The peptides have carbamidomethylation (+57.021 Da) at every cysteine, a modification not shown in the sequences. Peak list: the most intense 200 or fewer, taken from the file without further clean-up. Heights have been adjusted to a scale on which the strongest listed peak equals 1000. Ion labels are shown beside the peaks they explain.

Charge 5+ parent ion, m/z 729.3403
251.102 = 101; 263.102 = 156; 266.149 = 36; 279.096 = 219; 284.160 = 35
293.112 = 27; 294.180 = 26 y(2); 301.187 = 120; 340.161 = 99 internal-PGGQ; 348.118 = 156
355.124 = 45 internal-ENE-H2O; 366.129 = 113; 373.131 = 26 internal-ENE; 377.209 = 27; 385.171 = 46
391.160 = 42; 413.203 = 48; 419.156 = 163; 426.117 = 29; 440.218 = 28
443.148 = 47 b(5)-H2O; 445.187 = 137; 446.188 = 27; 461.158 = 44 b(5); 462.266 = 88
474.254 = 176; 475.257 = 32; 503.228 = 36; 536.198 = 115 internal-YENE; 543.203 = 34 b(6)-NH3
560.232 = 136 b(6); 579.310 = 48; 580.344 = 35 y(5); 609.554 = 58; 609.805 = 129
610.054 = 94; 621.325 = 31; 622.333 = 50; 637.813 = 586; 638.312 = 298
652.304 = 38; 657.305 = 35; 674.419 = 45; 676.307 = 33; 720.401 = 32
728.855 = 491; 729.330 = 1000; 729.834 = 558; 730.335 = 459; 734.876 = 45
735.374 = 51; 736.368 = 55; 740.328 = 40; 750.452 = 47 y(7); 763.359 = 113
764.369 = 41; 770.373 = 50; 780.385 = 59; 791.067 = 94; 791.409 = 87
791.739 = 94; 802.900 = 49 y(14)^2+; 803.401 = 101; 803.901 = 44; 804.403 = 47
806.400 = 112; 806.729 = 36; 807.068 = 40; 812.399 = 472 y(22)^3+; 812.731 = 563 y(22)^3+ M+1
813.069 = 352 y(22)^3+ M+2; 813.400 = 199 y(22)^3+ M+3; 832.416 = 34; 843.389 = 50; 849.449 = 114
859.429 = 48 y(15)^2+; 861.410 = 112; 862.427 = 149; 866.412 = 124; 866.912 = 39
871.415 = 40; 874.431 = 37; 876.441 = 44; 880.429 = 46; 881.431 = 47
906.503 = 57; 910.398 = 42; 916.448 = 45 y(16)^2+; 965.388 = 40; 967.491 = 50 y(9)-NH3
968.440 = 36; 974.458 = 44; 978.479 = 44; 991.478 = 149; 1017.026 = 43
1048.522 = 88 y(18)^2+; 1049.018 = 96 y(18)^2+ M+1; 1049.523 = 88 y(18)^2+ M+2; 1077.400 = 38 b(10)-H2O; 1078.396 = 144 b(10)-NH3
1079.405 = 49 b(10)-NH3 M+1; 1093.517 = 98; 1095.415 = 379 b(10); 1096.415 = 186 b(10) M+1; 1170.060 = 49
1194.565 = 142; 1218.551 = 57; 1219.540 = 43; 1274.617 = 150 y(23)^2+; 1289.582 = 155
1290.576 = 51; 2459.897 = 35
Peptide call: SGNSDVYENEIPGGQYTNLHFQAHSM[Oxidation]GLGSK[Methyl]FK
Confidence: unlikely
Precursor neutral mass: 3641.665 Da

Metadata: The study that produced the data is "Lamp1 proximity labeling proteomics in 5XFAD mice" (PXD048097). The biological material was derived from Mus musculus. Proteins were digested with trypsin. Instrument = Q Exactive; fragmentation = HCD.